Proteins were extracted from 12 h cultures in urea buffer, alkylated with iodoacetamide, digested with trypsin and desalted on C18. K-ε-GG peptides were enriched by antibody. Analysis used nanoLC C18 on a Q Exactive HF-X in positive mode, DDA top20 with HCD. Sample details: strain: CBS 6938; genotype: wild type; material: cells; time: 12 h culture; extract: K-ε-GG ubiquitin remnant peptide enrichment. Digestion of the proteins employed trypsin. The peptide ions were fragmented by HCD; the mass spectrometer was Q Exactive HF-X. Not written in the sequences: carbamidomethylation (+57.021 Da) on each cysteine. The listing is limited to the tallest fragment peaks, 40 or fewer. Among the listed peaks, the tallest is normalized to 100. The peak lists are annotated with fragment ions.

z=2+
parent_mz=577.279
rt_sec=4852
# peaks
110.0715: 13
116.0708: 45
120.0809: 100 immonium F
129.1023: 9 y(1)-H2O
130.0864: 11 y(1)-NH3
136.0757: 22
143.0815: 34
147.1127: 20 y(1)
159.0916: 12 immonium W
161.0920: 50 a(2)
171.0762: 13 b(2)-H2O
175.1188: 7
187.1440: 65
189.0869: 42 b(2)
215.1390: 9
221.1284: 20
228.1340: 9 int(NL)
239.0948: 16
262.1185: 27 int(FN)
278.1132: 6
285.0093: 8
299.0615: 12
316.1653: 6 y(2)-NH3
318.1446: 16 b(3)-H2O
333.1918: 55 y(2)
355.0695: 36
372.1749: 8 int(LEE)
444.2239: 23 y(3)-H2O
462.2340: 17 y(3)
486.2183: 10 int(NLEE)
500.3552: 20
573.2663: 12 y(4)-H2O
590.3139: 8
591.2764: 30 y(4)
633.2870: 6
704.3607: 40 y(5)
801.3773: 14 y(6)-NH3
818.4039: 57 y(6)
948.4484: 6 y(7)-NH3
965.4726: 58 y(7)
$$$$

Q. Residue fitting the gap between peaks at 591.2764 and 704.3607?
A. Here the gap is 113.0843, a match for leucine or isoleucine (L/I) with its residue mass of 113.0841.

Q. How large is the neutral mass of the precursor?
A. Result 1152.543 Da; calc: (m/z − 1.00728) × 2.

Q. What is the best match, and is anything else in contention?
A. STFNLEEWK, probability 99%

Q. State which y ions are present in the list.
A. y1, y2, y3, y4, y5, y6 and y7.

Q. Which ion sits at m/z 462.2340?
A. Peak m/z 462.2340 -> y(3): the last 3 residues (EWK), charge 1+.